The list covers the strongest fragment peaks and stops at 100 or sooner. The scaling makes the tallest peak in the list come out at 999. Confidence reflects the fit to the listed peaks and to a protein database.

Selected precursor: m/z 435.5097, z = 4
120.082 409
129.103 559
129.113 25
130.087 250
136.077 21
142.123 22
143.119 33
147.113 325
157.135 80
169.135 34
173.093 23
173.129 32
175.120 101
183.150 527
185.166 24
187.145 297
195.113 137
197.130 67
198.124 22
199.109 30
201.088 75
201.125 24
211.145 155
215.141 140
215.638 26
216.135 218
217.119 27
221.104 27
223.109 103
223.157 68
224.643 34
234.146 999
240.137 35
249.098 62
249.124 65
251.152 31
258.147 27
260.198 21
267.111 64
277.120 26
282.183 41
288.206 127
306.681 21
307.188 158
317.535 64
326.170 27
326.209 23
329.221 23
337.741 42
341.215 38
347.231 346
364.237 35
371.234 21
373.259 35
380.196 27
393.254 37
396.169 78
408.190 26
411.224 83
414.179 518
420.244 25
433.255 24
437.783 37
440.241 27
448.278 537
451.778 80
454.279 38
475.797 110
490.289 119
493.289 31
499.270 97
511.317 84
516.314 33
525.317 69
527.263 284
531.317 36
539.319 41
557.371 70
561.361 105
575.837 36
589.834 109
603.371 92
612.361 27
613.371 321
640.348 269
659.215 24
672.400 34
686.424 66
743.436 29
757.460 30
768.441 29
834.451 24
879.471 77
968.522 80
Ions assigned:
y1 +K 147.113
y2 +S 234.146
y3 +I 347.231
y4 +T 448.278
y4++ 224.643
y5 +I 561.361
y14+++ 531.317
b2 +FE 277.120
b3 +H 414.179
b4 +I 527.263
b5 +L 640.348
b6 +K 768.441
b7++ +P 433.255
b9++ +IA 525.317
b10++ +E 589.834
y1-H2O 129.103
y1-NH3 130.087
y2-H2O 216.135
y2-NH3 217.119
y3-H2O 329.221
y4-H2O++ 215.638
y6-H2O 672.400
y7-H2O 743.436
b3-H2O 396.169
b9-H2O++ 516.314
a2 249.124
a4 499.270
int AE-CO 173.093
int IS-CO 173.129
int PI-CO 183.150
int IT-CO 187.145
int IT-H2O 197.130
int AE 201.088
int IS 201.125
int PI 211.145
int IT 215.141
int HI-CO 223.157
int EH-H2O 249.098
int HI 251.152
int EH 267.111
int PIA 282.183
int HIL 364.237
int EHI 380.196
int PIAE 411.224
Imm-F 120.082
Top hit: FEHILKPIAEITISK
Reliability: very high
Could also be: none
Elemental formula: C82H135N19O22 | Precursor error: +3.9 ppm | Matched intensity: 72% | Bond coverage: 13 of 14 | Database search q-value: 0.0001 | Measured neutral mass: 1738.010 Da | Order taken from the database: I8-A9

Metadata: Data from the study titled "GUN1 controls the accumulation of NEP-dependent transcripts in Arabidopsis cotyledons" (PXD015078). This sample is of Arabidopsis thaliana origin. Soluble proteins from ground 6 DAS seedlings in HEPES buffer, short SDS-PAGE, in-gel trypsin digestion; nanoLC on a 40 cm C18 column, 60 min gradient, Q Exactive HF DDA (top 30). The sample: strain: Col-0; genotype: wild type; material: seedlings (cotyledons); treatment: none (no lincomycin); time: 6 days after sowing; extract: soluble protein fraction. Cleaved with trypsin.